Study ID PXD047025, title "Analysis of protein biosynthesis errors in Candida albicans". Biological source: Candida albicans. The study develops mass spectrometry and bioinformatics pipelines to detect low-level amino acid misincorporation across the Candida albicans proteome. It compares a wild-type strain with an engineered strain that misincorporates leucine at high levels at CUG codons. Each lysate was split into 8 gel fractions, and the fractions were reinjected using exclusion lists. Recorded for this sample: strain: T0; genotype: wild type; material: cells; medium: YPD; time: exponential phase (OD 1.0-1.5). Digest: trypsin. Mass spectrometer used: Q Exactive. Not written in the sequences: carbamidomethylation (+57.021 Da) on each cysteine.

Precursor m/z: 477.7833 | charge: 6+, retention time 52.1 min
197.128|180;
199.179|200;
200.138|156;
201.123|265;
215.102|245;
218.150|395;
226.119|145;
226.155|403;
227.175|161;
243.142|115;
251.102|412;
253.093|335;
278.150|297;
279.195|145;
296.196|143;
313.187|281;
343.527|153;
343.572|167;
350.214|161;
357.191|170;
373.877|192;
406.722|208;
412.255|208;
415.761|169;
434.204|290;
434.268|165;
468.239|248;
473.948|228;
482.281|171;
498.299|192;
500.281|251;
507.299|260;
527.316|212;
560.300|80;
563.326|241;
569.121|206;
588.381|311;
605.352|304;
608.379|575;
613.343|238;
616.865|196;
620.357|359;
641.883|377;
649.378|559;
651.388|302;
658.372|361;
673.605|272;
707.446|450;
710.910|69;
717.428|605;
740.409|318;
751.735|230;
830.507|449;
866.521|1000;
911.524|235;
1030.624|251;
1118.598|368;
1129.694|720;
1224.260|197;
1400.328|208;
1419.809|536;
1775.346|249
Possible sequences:
1. DVSPKPVVVKYGLNHVVSLIENKKAK: 90%
Calculated monoisotopic mass: 2860.6538 Da; Explained intensity: 30%; Backbone bonds with an ion: 7 of 25; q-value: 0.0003
Peaks accounted for:
218.150 y2+
588.381 y5+
717.428 y6+
830.507 y7+
415.761 y7++
1030.624 y9+
1129.694 y10+
215.102 b2+
200.138 y2-H2O+
201.123 y2-NH3+
350.214 y6-H2O++
507.299 y9-NH3++
740.409 b14-NH3++
296.196 internal-PVV
313.187 internal-SPK
412.255 internal-VSPK
500.281 internal-ENKK